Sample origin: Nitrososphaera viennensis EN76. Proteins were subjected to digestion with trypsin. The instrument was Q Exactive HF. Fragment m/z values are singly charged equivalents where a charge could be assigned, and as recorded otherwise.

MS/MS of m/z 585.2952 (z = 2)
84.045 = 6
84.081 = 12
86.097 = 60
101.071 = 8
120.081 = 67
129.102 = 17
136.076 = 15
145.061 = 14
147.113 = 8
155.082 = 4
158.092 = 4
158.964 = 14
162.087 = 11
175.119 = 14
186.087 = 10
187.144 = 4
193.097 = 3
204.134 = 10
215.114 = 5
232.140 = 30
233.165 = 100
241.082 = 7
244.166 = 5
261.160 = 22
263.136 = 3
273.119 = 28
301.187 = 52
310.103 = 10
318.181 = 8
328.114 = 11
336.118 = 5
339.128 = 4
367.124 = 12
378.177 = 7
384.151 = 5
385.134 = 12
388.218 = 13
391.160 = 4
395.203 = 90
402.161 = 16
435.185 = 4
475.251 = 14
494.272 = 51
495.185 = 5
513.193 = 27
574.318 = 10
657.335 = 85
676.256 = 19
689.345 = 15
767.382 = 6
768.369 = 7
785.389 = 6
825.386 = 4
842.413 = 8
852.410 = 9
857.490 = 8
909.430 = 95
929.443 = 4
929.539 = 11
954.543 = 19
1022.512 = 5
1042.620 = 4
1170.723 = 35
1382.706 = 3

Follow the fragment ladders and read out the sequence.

A neutral mass of 1168.576 Da follows from the precursor at m/z 585.2952 with charge 2+.

y ladder from the C-terminus, baseline water + proton = 19.018:
y1 147.113: +128.095 = K
y2 204.134: +57.021 = G
y3 301.187: +97.053 = P
y4 388.218: +87.031 = S
y5 475.251: +87.033 = S
y6 574.318: +99.067 = V
y7 689.345: +115.027 = D
y8 852.410: +163.065 = Y
y9 909.430: +57.020 = G
y10 1022.512: +113.082 = L/I
From the end of the y ladder to the whole peptide (MH+): 147.07 = F

The b ladder begins at 1.007 (a proton) and is read from the N-terminus:
b2 261.160: +260.153 = tentatively F + L/I, order unknown
b3 318.181: +57.021 = G

The matching sequence is FIGYDVSSPGK, which has a calculated mass of 1168.576 Da. The ladders do not distinguish L from I.

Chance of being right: 99%
Fragment ions: 84.081 [imm. K-NH3], 86.097 [imm. L/I], 120.081 [imm. F], 129.102 [y1-H2O], 136.076 [imm. Y], 147.113 [y1], 155.082 [int. PG], 204.134 [y2], 233.165 [a2], 261.160 [b2], 301.187 [y3], 318.181 [b3], 336.118 [int. GYD], 388.218 [y4], 435.185 [int. GYDV], 475.251 [y5], 574.318 [y6], 689.345 [y7], 852.410 [y8], 909.430 [y9], 1022.512 [y10]